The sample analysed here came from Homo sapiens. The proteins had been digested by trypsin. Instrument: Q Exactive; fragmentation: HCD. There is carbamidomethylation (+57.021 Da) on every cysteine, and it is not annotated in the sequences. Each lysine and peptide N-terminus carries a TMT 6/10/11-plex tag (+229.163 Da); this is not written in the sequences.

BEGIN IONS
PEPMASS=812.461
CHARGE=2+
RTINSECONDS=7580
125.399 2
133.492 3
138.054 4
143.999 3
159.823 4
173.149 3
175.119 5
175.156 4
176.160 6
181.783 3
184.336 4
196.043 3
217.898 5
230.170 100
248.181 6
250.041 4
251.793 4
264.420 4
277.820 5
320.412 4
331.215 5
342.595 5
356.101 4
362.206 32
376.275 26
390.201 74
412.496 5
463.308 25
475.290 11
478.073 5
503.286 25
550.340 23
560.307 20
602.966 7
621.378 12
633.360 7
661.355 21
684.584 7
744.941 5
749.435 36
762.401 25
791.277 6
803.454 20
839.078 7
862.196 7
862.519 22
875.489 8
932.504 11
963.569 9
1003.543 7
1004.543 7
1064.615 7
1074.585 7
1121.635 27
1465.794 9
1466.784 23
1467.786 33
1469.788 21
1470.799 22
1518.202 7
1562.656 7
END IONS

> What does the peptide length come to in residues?
The peptide has 12 residues.

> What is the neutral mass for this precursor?
Mass (neutral) 1622.907 Da, computed as (m/z − 1.00728) × 2.

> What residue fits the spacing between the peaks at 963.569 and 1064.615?
Here the gap is 101.046, a match for threonine (T) with its residue mass of 101.048.

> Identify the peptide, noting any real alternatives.
CIGTTLGAASSK 0.99

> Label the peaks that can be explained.
mz,ion
230.170,intact tag
362.206,a1
376.275,y1
390.201,b1
463.308,y2
475.290,a2
503.286,b2
550.340,y3
560.307,b3
621.378,y4
633.360,a4
661.355,b4
749.435,y6
762.401,b5
803.454,precursor-H2O^2
862.519,y7
875.489,b6
932.504,b7
963.569,y8
1003.543,b8
1004.543,b8 M+1
1064.615,y9
1074.585,b9
1121.635,y10

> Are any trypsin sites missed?
No missed cleavages.